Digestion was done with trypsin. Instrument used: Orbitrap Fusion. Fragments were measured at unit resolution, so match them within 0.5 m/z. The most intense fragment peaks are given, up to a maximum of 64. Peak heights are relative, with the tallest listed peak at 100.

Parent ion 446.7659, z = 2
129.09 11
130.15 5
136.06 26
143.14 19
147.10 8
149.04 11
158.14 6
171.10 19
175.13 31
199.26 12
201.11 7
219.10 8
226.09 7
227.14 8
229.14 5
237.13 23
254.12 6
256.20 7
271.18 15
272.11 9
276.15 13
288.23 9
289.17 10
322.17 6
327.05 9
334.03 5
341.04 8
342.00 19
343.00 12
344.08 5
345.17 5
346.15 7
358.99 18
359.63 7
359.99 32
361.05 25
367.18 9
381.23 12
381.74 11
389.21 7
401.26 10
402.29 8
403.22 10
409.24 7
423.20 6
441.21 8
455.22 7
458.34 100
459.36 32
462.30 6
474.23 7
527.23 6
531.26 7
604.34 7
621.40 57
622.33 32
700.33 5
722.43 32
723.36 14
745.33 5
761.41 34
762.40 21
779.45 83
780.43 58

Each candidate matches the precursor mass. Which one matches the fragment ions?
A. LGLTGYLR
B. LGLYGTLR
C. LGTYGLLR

LGTYGLLR, candidate C. How many b and y ions does each candidate match? 5 for A, 6 for B and 9 for C.

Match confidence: 0.99
Ions assigned: 136.06 imm(Y), 143.14 a2, 158.14 y1-NH3, 171.10 b2, 175.13 y1, 254.12 b3-H2O, 271.18 y2-NH3, 288.23 y2, 401.26 y3, 441.21 y4-NH3, 458.34 y4, 459.36 y4 13C, 474.23 b5-H2O, 604.34 y5-NH3, 621.40 y5, 700.33 b7-H2O, 722.43 y6, 723.36 y6 13C, 779.45 y7